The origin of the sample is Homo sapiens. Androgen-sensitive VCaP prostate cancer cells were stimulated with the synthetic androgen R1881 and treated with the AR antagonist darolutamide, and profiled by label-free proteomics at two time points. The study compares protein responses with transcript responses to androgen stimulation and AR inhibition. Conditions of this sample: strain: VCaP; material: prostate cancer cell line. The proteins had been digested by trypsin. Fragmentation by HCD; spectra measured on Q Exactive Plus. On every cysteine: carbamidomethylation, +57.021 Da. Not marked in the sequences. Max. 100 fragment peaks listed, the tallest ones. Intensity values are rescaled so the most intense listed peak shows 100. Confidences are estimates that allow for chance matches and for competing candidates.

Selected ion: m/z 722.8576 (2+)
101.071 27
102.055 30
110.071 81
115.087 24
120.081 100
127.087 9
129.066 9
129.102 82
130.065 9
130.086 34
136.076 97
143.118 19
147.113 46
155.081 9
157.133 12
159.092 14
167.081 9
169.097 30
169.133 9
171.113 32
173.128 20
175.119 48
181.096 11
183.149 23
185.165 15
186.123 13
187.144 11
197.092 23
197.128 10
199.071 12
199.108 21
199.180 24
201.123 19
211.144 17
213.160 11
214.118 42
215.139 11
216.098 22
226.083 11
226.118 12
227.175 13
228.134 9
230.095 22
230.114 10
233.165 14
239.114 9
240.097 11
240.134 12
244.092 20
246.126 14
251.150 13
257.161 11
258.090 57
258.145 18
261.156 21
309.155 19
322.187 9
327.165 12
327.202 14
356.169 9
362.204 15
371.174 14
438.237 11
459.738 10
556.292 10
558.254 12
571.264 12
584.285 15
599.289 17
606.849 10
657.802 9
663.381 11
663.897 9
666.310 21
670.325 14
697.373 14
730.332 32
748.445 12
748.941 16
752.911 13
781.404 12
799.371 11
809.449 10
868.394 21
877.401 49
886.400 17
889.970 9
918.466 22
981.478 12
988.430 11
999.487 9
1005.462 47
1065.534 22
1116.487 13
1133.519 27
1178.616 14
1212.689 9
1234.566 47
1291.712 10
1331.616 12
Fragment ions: 101.071 imm Q; 120.081 imm F; 136.076 imm Y; 175.119 y1+; 183.149 a2+; 211.144 b2+; 309.155 int. PTQ-H2O; 322.187 y2+; 327.165 int. PTQ; 599.289 y4+; 657.802 y10-NH3++; 666.310 y10++; 697.373 b6-H2O+; 730.332 y5+; 877.401 y6+; 988.430 y7-NH3+; 1005.462 y7+; 1116.487 y8-NH3+; 1133.519 y8+; 1234.566 y9+; 1331.616 y10+
Proposed sequence: IPTQQFMNYFR (confident)
PTMs: none
Formula: C67H97N17O17S
Calculated monoisotopic mass: 1443.6969 Da
Matched intensity: 32%
Backbone bonds with an ion: 9 of 10
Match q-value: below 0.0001
Protein: cGMP-inhibited 3',5'-cyclic phosphodiesterase 3B (PDE3B, Q13370)
Location: 715-725